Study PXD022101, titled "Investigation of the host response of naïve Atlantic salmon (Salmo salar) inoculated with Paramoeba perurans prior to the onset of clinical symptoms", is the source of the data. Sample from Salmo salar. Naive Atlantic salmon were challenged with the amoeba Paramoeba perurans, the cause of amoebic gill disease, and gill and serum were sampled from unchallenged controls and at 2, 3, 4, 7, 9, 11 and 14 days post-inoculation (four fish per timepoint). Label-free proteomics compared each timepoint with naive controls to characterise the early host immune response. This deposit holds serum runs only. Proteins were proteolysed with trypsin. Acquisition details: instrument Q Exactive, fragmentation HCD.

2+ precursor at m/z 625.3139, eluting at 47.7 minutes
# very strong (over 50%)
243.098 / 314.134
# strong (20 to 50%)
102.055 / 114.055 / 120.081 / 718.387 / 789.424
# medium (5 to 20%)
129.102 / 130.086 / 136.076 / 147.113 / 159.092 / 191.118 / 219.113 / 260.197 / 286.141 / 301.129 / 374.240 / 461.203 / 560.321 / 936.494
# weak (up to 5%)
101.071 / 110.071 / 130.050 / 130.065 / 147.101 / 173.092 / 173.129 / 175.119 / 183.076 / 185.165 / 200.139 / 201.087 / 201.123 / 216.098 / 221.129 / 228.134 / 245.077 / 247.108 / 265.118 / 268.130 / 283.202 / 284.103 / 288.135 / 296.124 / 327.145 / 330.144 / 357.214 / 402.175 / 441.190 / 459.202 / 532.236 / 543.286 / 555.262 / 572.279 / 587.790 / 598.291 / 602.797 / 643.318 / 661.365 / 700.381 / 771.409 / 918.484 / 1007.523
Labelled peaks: 147.113 = y1 +K, 260.197 = y2 +L, 374.240 = y3 +N, 560.321 = y4 +W, 661.365 = y5 +T, 718.387 = y6 +G, 789.424 = y7 +A, 936.494 = y8 +F, 1007.523 = y9 +A, 114.055 = b1 +(+42.01)-A, 243.098 = b2 +E, 314.134 = b3 +A, 461.203 = b4 +F, 532.236 = b5 +A, 129.102 = y1-H2O, 130.086 = y1-NH3, 357.214 = y3-NH3, 700.381 = y6-H2O, 771.409 = y7-H2O, 918.484 = y8-H2O, 296.124 = b3-H2O, 286.141 = a3, 173.092 = int(EA-CO), 183.076 = int(EA-H2O), 191.118 = int(AF-CO), 200.139 = int(NL-CO), 201.087 = int(EA), 219.113 = int(AF), 228.134 = int(NL), 288.135 = int(TW), 301.129 = int(WN), 402.175 = int(TWN), 459.202 = int(GTWN), 102.055 = E immonium, 120.081 = F immonium, 159.092 = W immonium
Rank 1: (+42.01)-AEAFAGTWNLK 99%
Modifications: acetylation on the N-terminus | Calculated mass: 1248.6139 Da | Error: -0.5 ppm | Bonds covered: 10 of 10 | Precursor neutral mass: 1248.613 Da | Order not shown by the fragments: none